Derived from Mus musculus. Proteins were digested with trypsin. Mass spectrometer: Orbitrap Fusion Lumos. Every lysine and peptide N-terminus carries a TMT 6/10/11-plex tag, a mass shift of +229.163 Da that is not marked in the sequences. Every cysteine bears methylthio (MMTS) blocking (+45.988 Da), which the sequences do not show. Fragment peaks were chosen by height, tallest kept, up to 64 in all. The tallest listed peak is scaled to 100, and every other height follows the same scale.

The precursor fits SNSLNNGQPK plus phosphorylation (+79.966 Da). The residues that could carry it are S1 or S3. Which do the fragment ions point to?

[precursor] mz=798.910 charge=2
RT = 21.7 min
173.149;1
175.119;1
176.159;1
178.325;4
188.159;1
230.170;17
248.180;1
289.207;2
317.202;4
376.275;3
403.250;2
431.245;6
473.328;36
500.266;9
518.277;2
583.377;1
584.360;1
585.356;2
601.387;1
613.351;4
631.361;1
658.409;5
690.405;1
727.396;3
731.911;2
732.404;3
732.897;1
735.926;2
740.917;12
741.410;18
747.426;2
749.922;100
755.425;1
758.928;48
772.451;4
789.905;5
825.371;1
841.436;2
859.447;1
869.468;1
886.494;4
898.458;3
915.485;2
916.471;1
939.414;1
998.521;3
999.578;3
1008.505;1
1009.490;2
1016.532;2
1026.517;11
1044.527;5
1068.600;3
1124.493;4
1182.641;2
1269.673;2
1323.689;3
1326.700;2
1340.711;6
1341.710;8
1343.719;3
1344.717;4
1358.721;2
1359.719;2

S3 bears the modification, and the peptide is SNS[Phospho]LNNGQPK. The site that agrees with b1 at 317.202 and b2 at 431.245 is S3 and not S1.

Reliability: almost certain
Annotation: parent-H3PO4++ = 749.922, y2 = 473.328, intact tag = 230.170, b8-H3PO4 = 1026.517, b3-H3PO4 = 500.266, b2 = 431.245, parent-H2O++ = 789.905, y4 = 658.409, y6 = 886.494, b1 = 317.202, b4-H3PO4 = 613.351, y5 = 772.451, b8 = 1124.493, y7 = 999.578, y1 = 376.275, b7-H3PO4 = 898.458, b5-H3PO4 = 727.396, y8-H3PO4 = 1068.600, b6-H3PO4 = 841.436, y9-H3PO4 = 1182.641, a2 = 403.250, a1 = 289.207, y6-NH3 = 869.468, y3 = 601.387, y3-NH3 = 584.360, y5-NH3 = 755.425, b5 = 825.371, y3-H2O = 583.377, b6 = 939.414